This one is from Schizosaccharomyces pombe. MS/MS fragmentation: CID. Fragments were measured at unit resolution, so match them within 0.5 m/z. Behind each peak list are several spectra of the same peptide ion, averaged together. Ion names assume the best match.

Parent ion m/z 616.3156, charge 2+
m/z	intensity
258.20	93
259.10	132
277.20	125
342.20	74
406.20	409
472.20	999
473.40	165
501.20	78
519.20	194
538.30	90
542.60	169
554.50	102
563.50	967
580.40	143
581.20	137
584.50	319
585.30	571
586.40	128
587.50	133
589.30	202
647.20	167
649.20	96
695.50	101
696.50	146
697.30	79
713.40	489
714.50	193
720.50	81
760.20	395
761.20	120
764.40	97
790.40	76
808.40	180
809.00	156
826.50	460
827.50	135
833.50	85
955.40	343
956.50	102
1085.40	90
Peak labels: {"258.20": "y2-H2O", "259.10": "y2-NH3 or b2-H2O", "406.20": "b3", "472.20": "y4", "473.40": "y4+i", "501.20": "b4-H2O", "519.20": "b4", "585.30": "y5", "586.40": "y5+i", "647.20": "b5", "713.40": "y6", "714.50": "y6+i", "760.20": "b6", "761.20": "b6+i", "808.40": "y7-H2O", "826.50": "y7", "827.50": "y7+i", "955.40": "y8", "1085.40": "b9"}
Likeliest peptide: M(+15.99)EEIQLPVEK
How sure: almost certain, 99%
PTMs: oxidation on M1 | Bond coverage: 6 of 9 | Order taken from the database: M1-E2, P7-E9